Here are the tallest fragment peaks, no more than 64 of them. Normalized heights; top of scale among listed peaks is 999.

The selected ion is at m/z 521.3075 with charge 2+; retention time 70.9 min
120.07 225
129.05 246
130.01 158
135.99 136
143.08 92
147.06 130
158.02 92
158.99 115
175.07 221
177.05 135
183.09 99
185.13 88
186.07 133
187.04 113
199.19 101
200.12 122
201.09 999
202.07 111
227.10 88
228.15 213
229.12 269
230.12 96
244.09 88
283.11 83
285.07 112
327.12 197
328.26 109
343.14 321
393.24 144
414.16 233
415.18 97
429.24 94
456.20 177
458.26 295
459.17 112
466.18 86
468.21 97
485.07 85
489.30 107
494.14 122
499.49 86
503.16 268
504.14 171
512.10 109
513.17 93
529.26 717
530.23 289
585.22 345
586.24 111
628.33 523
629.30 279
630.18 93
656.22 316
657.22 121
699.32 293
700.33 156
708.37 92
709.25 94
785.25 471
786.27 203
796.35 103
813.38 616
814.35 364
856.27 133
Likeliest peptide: DINAVAGLLR - 99%
Elemental formula: C45H80N14O14 | Explained intensity: 46% | Backbone bonds with an ion: 6 of 9 | Residues the ladder does not order: D1-I2, G7-L9
Interpreted peaks:
120.07 225 none
129.05 246 none
130.01 158 none
135.99 136 none
143.08 92 none
147.06 130 none
158.02 92 y1-NH3+
158.99 115 none
175.07 221 y1+
177.05 135 none
183.09 99 none
185.13 88 none
186.07 133 none
187.04 113 none
199.19 101 none
200.12 122 none
201.09 999 a2+
202.07 111 none
227.10 88 none
228.15 213 none
229.12 269 b2+
230.12 96 none
244.09 88 none
283.11 83 none
285.07 112 none
327.12 197 none
328.26 109 none
343.14 321 b3+
393.24 144 none
414.16 233 b4+
415.18 97 none
429.24 94 none
456.20 177 none
458.26 295 y4+
459.17 112 y4+ isotope
466.18 86 none
468.21 97 none
485.07 85 none
489.30 107 none
494.14 122 none
499.49 86 none
503.16 268 none
504.14 171 none
512.10 109 none
513.17 93 none
529.26 717 y5+
530.23 289 y5+ isotope
585.22 345 none
586.24 111 none
628.33 523 y6+
629.30 279 y6+ isotope
630.18 93 none
656.22 316 none
657.22 121 none
699.32 293 y7+
700.33 156 y7+ isotope
708.37 92 none
709.25 94 none
785.25 471 none
786.27 203 none
796.35 103 none
813.38 616 y8+
814.35 364 y8+ isotope
856.27 133 none

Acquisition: The origin of the sample is Exaiptasia diaphana. Recorded for this sample: material: host tissue fraction (symbionts removed). Digestion protease: trypsin. Instrument = Orbitrap Fusion Lumos; fragmentation = HCD. Fragment tolerance: 0.5 m/z.